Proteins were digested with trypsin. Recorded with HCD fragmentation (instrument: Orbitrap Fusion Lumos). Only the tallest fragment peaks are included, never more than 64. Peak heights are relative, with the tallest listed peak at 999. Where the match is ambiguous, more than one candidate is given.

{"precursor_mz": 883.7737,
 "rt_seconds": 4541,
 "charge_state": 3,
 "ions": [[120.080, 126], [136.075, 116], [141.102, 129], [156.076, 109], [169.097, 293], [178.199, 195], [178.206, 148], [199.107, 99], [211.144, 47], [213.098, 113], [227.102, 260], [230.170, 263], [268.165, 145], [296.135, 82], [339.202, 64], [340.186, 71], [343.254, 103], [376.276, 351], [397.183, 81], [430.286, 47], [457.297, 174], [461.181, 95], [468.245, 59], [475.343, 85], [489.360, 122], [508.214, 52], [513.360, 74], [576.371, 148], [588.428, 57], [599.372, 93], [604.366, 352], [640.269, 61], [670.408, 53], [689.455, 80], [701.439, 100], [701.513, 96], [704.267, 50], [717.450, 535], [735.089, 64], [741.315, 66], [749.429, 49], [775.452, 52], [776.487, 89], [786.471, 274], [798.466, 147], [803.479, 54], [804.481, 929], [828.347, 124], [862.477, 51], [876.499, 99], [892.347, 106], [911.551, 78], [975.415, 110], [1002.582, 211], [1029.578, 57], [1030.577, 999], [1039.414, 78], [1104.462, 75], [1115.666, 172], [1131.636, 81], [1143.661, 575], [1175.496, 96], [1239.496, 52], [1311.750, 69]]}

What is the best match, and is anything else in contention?
* (tmt)-LNFLSPELPAVAEFSTNETM(ox)GH [99%]

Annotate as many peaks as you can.
ion	m/z
b7	1030.58
b5	804.48
b8	1143.66
b4	717.45
b3	604.37
int. PA	169.10
b5-H2O	786.47
whole tag	230.17
int. PE	227.10
a7	1002.58
b2	457.30
a8	1115.67
a3	576.37
int. PAV	268.17
int. PA-CO	141.10
F immonium	120.08
y8-CH4SO	828.35
y2	213.10
y9-CH4SO	975.42
y1	156.08
y8	892.35
b1	343.25
int. PE-CO	199.11
y11-CH4SO	1175.50
y4	461.18
a5	776.49
y3-CH4SO	296.14
y4-CH4SO	397.18
a4	689.46
y9	1039.41
y10-CH4SO	1104.46
int. PEL	340.19
b10	1311.75
y7-CH4SO	741.32
int. PAVA	339.20
y6-CH4SO	640.27
int. PAVAE	468.25
y11	1239.50
y6	704.27
int. LP	211.14

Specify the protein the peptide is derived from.
Trifunctional enzyme subunit beta, mitochondrial (Hadhb, Q99JY0), residues 205 to 226.

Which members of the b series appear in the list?
b1, b2, b3, b4, b5, b7, b8 and b10.